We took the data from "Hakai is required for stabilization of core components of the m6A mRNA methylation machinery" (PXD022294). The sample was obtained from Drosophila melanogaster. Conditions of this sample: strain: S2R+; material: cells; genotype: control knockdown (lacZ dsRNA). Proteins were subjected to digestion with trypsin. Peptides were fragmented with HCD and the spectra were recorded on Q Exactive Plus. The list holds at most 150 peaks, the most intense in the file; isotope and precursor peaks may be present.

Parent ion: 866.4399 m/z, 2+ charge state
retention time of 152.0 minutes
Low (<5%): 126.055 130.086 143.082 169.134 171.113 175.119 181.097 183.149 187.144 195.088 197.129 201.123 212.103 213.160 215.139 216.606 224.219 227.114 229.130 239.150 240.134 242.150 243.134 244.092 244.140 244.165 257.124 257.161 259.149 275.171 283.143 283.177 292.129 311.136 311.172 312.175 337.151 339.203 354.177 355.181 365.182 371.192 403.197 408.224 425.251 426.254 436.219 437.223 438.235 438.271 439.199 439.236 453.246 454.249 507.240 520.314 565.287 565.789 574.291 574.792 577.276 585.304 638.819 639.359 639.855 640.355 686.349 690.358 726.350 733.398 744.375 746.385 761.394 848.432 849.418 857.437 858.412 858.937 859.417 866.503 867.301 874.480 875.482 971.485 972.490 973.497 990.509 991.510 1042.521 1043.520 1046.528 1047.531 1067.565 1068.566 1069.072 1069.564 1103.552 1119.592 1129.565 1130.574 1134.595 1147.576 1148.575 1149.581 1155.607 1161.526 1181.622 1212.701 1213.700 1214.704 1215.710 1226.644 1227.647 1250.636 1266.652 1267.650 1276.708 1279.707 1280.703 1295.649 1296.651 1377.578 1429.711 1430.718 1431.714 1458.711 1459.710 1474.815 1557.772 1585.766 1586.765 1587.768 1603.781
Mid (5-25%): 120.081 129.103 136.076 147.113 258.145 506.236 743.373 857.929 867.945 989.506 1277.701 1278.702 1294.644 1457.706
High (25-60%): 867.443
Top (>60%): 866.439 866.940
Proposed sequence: SRFDALALDGTFYQK [high, 99%]
Modifications: none; Theoretical neutral mass: 1730.8628 Da; Bonds covered: 12 of 14; Protein match: Structural maintenance of chromosomes protein (SMC1, Q9VCD8); Residues: 660-674; Taxon: Drosophila melanogaster; Precursor neutral mass: 1730.865 Da; Residues whose order the peaks leave open: S1-R2, F3-D4
Peak labels: 147.113 -> y1 | 275.171 -> y2 | 438.235 -> y3 | 585.304 -> y4 | 686.349 -> y5 | 743.373 -> y6 | 971.485 -> y8 | 1042.521 -> y9 | 1155.607 -> y10 | 1226.644 -> y11 | 244.140 -> b2 | 506.236 -> b4 | 577.276 -> b5 | 690.358 -> b6 | 761.394 -> b7 | 874.480 -> b8 | 989.506 -> b9 | 1046.528 -> b10 | 1147.576 -> b11 | 574.291 -> b11++ | 1294.644 -> b12 | 1457.706 -> b13 | 1585.766 -> b14 | 129.103 -> y1-H2O | 130.086 -> y1-NH3 | 257.161 -> y2-H2O | 258.145 -> y2-NH3 | 726.350 -> y6-NH3 | 227.114 -> b2-NH3 | 1129.565 -> b11-H2O | 565.287 -> b11-H2O++ | 638.819 -> b12-H2O++ | 733.398 -> a7 | 1266.652 -> a12 | 1429.711 -> a13 | 1557.772 -> a14 | 857.437 -> prec-H2O++ | 857.929 -> prec-NH3++ | 866.439 -> prec++ | 292.129 -> internal YQ | 371.192 -> internal DALA | 439.199 -> internal FYQ | 120.081 -> F immonium | 136.076 -> Y immonium | 259.149 -> y2-NH3 13C | 439.236 -> y3 13C | 507.240 -> b4 13C | 565.789 -> b11-H2O++ 13C | 574.792 -> b11++ 13C | 744.375 -> y6 13C | 866.940 -> prec++ 13C | 867.443 -> prec++ 13C2 | 867.945 -> prec++ 13C3 | 875.482 -> b8 13C | 972.490 -> y8 13C | 973.497 -> y8 13C2 | 990.509 -> b9 13C | 991.510 -> b9 13C2 | 1043.520 -> y9 13C | 1047.531 -> b10 13C | 1130.574 -> b11-H2O 13C | 1148.575 -> b11 13C | 1149.581 -> b11 13C2 | 1227.647 -> y11 13C | 1267.650 -> a12 13C | 1295.649 -> b12 13C | 1296.651 -> b12 13C2 | 1430.718 -> a13 13C | 1431.714 -> a13 13C2 | 1458.711 -> b13 13C | 1459.710 -> b13 13C2 | 1586.765 -> b14 13C | 1587.768 -> b14 13C2
Probably co-isolated: AANPVPLGTIM[Oxidation]QPYLK, 2+, precursor 864.97. Ions: 143.082 -> b2 | 257.124 -> b3 | 354.177 -> b4 | 453.246 -> b5 | 520.314 -> y4